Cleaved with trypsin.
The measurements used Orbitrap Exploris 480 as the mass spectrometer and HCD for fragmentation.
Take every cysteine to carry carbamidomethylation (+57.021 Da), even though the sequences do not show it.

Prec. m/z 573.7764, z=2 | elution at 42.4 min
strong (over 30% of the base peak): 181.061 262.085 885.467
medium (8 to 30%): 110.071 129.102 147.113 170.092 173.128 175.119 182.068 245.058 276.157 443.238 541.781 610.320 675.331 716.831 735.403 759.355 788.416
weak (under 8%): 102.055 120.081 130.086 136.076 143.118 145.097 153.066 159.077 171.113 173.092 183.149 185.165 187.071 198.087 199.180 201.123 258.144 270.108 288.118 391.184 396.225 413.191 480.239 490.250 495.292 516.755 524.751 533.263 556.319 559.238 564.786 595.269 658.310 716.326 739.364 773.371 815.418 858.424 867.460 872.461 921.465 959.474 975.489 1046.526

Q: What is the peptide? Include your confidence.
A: {"NM[Oxidation]PIGQVDEK": "99%"}

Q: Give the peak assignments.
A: 102.055 is immonium E | 129.102 is y1-18 | 130.086 is y1-17 | 147.113 is y1 | 198.087 is b2-64 | 245.058 is b2-17 | 258.144 is y2-18 | 262.085 is b2 | 276.157 is y2 | 391.184 is y3 | 396.225 is int(PIGQ) | 443.238 is y8^2 | 490.250 is y4 | 495.292 is int(PIGQV) | 516.755 is y9^2 | 541.781 is prec-64^2 | 610.320 is int(PIGQVD) | 658.310 is y6-17 | 675.331 is y6 | 788.416 is y7 | 867.460 is y8-18 | 885.467 is y8

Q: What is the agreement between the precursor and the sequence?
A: Since the calculated m/z is 573.7766, the error works out to -0.4 ppm.

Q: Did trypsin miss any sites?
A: Zero missed sites.

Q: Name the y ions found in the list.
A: y1, y2, y3, y4, y6, y7, y8 and y9.

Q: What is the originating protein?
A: Insulinase (Peptidase family M16) (BILFYP9_01162, A0A6N2SL58, Bacteroides intestinalis), residues 516 to 525 (shared; other genes: 6).